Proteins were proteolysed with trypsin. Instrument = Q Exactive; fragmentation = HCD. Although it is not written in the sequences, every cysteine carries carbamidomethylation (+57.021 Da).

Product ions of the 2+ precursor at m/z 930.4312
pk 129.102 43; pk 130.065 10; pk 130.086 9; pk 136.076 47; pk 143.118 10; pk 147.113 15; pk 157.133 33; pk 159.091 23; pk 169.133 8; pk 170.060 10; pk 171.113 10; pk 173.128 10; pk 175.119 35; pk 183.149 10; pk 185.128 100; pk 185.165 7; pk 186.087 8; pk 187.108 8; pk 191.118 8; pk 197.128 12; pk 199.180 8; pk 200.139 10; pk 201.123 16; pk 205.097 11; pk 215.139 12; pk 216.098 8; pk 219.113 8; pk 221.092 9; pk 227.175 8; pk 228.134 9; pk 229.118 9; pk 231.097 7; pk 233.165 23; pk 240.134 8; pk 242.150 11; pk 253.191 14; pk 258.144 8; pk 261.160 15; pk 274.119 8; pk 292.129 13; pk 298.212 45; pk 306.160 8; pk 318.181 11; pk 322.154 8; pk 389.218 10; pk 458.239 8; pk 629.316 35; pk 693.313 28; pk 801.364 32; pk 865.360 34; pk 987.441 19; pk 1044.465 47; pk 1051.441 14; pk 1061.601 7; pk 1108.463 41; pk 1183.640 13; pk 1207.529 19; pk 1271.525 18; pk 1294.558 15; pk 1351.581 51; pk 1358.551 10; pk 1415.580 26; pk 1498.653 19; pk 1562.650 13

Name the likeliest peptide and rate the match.
- IALFGSYGWGDGQWM(ox)R, probability 0.99

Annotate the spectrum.
136.076 is imm(Y); 157.133 is a2+; 159.091 is imm(W); 175.119 is y1+; 185.128 is b2+; 186.087 is internal GQ; 205.097 is internal FG; 221.092 is internal YG; 233.165 is internal LF-CO; 261.160 is internal LF; 274.119 is internal FGS-H2O; 292.129 is internal FGS; 298.212 is b3+; 318.181 is internal LFG; 322.154 is y2+; 389.218 is internal ALFG; 629.316 is y5-CH4SO+; 693.313 is y5+; 801.364 is y7-CH4SO+; 865.360 is y7+; 987.441 is y8-CH4SO+; 1044.465 is y9-CH4SO+; 1051.441 is y8+; 1108.463 is y9+; 1207.529 is y10-CH4SO+; 1271.525 is y10+; 1294.558 is y11-CH4SO+; 1351.581 is y12-CH4SO+; 1358.551 is y11+; 1415.580 is y12+; 1498.653 is y13-CH4SO+; 1562.650 is y13+

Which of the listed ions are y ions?
y1, y2, y5, y7, y8, y9, y10, y11, y12 and y13.

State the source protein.
Flavodoxin (ROSINTL182_08617, C7GFB2), residues 96 to 111; it is shared, with other genes numbering 1.